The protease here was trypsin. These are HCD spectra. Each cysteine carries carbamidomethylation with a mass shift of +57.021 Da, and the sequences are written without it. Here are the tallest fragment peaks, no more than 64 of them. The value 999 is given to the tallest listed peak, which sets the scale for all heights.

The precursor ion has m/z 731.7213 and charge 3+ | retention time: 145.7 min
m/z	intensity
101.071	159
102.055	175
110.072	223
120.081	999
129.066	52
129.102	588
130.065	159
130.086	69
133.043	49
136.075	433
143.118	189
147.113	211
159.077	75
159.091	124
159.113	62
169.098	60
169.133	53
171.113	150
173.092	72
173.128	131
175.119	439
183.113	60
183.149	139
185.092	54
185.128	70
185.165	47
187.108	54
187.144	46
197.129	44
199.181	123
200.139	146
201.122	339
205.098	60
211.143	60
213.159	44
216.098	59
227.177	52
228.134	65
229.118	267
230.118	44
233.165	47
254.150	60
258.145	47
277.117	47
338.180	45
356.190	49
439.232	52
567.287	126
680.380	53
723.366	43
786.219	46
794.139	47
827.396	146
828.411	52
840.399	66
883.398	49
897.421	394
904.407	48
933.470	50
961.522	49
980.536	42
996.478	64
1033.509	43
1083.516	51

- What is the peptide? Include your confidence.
  GLGGAVQELTALSVGCIQTYR - high, 90%

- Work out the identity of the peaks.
  101.071 imm Q
102.055 imm E
133.043 imm C(cam)
136.075 imm Y
143.118 a2
171.113 b2
175.119 y1
200.139 a3
228.134 b3
338.180 y2
356.190 b5
439.232 y3
567.287 y4
680.380 y5
840.399 y6
897.421 y7
996.478 y8
1083.516 y9